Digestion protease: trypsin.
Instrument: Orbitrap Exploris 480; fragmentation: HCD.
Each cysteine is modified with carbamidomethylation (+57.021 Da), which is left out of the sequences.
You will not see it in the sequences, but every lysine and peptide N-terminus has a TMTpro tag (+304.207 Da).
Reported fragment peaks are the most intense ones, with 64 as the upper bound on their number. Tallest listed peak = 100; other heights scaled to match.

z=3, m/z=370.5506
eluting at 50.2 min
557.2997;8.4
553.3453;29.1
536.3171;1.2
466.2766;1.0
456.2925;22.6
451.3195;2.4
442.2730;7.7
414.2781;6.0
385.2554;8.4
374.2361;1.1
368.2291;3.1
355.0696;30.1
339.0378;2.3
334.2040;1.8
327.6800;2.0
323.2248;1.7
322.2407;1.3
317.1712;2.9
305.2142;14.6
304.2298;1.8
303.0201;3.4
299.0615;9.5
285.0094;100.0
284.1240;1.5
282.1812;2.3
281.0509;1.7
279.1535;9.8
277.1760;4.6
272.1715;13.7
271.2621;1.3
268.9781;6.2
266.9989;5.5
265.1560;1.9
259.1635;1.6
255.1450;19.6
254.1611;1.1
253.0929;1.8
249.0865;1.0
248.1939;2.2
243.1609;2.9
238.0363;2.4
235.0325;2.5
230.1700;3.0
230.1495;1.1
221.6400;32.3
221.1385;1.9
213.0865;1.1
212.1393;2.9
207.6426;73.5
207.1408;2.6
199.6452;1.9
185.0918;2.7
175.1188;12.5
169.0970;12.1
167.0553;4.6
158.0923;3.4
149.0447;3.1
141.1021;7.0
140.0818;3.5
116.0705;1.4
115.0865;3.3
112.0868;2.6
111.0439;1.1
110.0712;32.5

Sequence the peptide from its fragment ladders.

The 3+ precursor ion, m/z 370.5506, has neutral mass 1108.630 Da.

y series read C-terminus first; origin at water plus a proton (19.018):
y1 175.1188: +156.1010 = R
y2 272.1715: +97.0527 = P
y3 385.2554: +113.0839 = L/I
y4 456.2925: +71.0371 = A
y5 553.3453: +97.0528 = P
Between the last y ion and the whole peptide (MH+): 556.29 = a gap consistent with D + H, after taking off the terminal +304.21

Reading the b ions from the N-terminus, with a proton (1.007) as the start:
b1 442.2730: +441.2657 = H with the terminal +304.21
b2 557.2997: +115.0267 = D

The peptide HDPALPR is the match, with a theoretical mass of 1108.631 Da. The mass differences alone cannot distinguish L from I.

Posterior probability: 99%
Fragment annotation: 175.12 is y1; 272.17 is y2; 385.26 is y3; 456.29 is y4; 553.35 is y5; 277.18 is y5 2+; 442.27 is b1; 221.64 is b1 2+; 557.30 is b2; 279.15 is b2 2+; 327.68 is b3 2+; 158.09 is y1-NH3; 254.16 is y2-H2O; 255.15 is y2-NH3; 368.23 is y3-NH3; 536.32 is y5-NH3; 414.28 is a1; 282.18 is int(PAL); 284.12 is int(DPA); 110.07 is imm(H); 112.09 is imm(R-NH3); 305.21 is whole tag